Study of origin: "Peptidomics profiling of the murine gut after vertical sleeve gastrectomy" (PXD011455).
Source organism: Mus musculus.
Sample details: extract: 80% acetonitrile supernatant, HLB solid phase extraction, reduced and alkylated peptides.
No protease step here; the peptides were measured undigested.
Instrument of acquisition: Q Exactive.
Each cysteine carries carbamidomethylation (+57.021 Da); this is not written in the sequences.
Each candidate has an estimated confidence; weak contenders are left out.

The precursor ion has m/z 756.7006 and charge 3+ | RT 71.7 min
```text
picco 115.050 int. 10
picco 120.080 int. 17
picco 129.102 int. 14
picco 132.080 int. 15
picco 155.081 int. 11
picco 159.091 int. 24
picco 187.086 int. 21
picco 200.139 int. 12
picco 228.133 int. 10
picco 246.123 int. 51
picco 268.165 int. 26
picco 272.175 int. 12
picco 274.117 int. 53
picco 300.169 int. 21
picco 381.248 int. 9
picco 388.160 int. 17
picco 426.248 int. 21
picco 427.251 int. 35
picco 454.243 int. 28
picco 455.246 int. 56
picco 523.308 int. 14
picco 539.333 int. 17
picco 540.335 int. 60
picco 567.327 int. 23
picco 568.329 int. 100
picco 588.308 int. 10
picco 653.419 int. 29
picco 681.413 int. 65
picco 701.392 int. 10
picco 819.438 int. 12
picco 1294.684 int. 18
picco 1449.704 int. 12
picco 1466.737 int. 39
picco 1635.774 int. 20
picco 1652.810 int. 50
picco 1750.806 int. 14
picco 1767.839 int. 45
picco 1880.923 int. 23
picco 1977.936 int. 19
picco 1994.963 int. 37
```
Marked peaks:
| m/z | ion |
|---|---|
| 588.308 | y(5)+ |
| 701.392 | y(6)+ |
| 1294.684 | y(11)+ |
| 1466.737 | y(13)+ |
| 1652.810 | y(14)+ |
| 1767.839 | y(15)+ |
| 1880.923 | y(16)+ |
| 1994.963 | y(17)+ |
| 274.117 | b(2)+ |
| 388.160 | b(3)+ |
| 115.050 | y(1)-H2O+ |
| 1449.704 | y(13)-NH3+ |
| 1635.774 | y(14)-NH3+ |
| 1750.806 | y(15)-NH3+ |
| 1977.936 | y(17)-NH3+ |
| 246.123 | a(2)+ |
| 200.139 | int NL-CO |
| 228.133 | int NL |
| 120.080 | immonium F |
| 159.091 | immonium W |
Matches:
1) SWNLDWGDNGFFKILRGEN (confidence 90%)
Mods: none; Elemental formula: C104H146N28O30; Calculated monoisotopic mass: 2267.0760 Da; Explained intensity: 46%; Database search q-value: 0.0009; Stretches of unproven order: S1-W2, G7-D8, N9-K13, L15-N19